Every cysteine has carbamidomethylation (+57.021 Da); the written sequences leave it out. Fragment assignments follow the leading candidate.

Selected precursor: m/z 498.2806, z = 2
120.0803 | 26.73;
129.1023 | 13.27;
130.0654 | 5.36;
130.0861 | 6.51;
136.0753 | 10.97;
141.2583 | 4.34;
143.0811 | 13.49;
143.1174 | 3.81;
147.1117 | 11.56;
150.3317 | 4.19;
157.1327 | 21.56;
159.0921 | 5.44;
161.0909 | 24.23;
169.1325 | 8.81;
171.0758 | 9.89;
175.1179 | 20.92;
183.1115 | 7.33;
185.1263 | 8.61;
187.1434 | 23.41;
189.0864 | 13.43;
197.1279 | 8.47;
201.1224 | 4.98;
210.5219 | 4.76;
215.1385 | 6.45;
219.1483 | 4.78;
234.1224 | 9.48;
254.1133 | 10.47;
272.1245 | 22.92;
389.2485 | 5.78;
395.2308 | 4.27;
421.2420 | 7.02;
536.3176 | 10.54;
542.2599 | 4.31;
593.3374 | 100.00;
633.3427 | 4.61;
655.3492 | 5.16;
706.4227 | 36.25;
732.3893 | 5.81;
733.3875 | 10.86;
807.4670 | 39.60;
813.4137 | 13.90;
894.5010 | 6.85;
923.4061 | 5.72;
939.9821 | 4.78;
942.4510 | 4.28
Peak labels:
175.12  y1
389.25  y3
536.32  y4
593.34  y5
706.42  y6
807.47  y7
894.50  y8
189.09  b2
395.23  y7-H2O^2
171.08  b2-H2O
272.12  b3-H2O
161.09  a2
187.14  internal TI-CO
197.13  internal TI-H2O
215.14  internal TI
120.08  immonium F
Proposed peptides: {"TSTIGFTIR": "near certain"}
Error: +1.9 ppm
Share of listed intensity explained: 61%
Cleavages seen: 7 of 8
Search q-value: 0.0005
Protein: DUF281 domain-containing protein (C35A5.11, Q5FC61)
Taxon: Caenorhabditis elegans
Neutral mass: 994.547 Da
Residues whose order the peaks leave open: T7-I8

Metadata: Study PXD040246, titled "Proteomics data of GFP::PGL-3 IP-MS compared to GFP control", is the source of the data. In terms of species, the sample is from Caenorhabditis elegans. Recorded for this sample: material: embryos; treatment: heat stress (26 °C); extract: GFP-Trap immunoprecipitation. The protein sample was treated with trypsin for digestion. Recorded with HCD fragmentation (instrument: Orbitrap Exploris 480).